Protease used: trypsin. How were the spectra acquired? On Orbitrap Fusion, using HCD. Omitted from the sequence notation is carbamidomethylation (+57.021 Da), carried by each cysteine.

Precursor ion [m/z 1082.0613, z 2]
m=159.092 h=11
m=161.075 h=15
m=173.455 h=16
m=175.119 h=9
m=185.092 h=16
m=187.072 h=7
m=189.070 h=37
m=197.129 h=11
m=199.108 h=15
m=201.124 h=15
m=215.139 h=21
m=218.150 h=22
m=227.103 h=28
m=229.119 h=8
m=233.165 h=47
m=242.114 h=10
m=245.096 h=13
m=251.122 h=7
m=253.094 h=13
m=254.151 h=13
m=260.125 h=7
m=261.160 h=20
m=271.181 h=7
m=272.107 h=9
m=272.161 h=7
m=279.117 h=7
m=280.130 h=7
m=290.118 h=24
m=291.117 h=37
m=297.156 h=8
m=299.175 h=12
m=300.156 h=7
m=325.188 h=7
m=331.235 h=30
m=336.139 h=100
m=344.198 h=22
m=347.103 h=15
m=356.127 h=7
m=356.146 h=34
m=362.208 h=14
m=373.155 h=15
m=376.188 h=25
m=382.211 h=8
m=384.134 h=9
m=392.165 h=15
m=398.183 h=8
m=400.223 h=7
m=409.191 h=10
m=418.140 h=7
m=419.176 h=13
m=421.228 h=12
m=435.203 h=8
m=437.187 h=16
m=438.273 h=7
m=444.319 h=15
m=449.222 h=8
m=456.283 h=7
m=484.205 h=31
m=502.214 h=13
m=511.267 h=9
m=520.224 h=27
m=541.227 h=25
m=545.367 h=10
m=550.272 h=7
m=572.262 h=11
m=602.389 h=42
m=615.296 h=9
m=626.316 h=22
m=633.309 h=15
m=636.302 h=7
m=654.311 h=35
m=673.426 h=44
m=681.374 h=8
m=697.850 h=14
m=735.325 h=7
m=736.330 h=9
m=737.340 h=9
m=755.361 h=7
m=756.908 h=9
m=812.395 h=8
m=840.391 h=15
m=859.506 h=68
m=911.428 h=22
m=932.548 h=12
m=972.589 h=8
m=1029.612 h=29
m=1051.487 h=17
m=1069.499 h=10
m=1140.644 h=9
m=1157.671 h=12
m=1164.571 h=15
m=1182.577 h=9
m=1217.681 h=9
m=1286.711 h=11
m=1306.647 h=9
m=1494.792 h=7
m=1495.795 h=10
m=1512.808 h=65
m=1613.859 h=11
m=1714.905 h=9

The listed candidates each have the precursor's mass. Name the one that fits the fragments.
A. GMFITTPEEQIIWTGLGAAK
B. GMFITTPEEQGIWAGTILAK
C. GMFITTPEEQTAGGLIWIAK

B, that is, GMFITTPEEQGIWAGTILAK. Ion matches (b and y): 12 for A, 19 for B and 13 for C.

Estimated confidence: 99%
Peak assignments:
  159.092 immonium W
  161.075 a(2)+
  189.070 b(2)+
  201.124 y(2)-NH3+
  218.150 y(2)+
  254.151 GTI-H2O internal
  272.161 GTI internal
  299.175 QGI internal
  300.156 TTP internal
  331.235 y(3)+
  336.139 b(3)+
  344.198 FIT-H2O internal
  356.146 PEE internal
  362.208 FIT internal
  421.228 a(4)+
  444.319 y(4)+
  449.222 b(4)+
  484.205 PEEQ internal
  541.227 PEEQG internal
  545.367 y(5)+
  550.272 b(5)+
  602.389 y(6)+
  633.309 b(6)-H2O+
  654.311 PEEQGI internal
  673.426 y(7)+
  756.908 y(14)++
  859.506 y(8)+
  972.589 y(9)+
  1029.612 y(10)+
  1140.644 y(11)-NH3+
  1157.671 y(11)+
  1286.711 y(12)+
  1494.792 y(14)-H2O+
  1495.795 y(14)-NH3+
  1512.808 y(14)+
  1613.859 y(15)+
  1714.905 y(16)+